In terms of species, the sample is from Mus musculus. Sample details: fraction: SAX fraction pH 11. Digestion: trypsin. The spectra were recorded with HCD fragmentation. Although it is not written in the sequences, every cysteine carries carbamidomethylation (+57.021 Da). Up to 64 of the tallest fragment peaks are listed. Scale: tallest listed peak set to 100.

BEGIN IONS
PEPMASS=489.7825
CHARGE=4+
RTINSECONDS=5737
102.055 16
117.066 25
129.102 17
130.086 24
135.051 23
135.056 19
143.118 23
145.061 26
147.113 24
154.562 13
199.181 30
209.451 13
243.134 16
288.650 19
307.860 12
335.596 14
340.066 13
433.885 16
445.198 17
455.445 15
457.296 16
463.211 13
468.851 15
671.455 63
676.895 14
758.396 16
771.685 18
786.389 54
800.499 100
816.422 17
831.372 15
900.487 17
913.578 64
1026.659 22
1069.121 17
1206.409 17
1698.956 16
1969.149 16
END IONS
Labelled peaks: {"y1 +K": 147.113, "y6": 671.455, "y7 +E": 800.499, "y8 +L": 913.578, "y8 2+": 457.296, "y9 +L": 1026.659, "y14": 1698.956, "b2 +SG": 145.061, "b7": 831.372, "y1-H2O": 129.102, "y1-NH3": 130.086, "a2": 117.066, "internal LE": 243.134, "internal RCQ": 445.198, "imm. E": 102.055}
Best match: SGLERCQVLLEAARIIK [very strong, 99%]
Modifications: only the fixed ones
Elemental formula: C84H150N26O25S
Share of listed intensity explained: 52%
From protein: 4-trimethylaminobutyraldehyde dehydrogenase (Aldh9a1, Q9JLJ2)
Organism: Mus musculus
Neutral mass: 1955.101 Da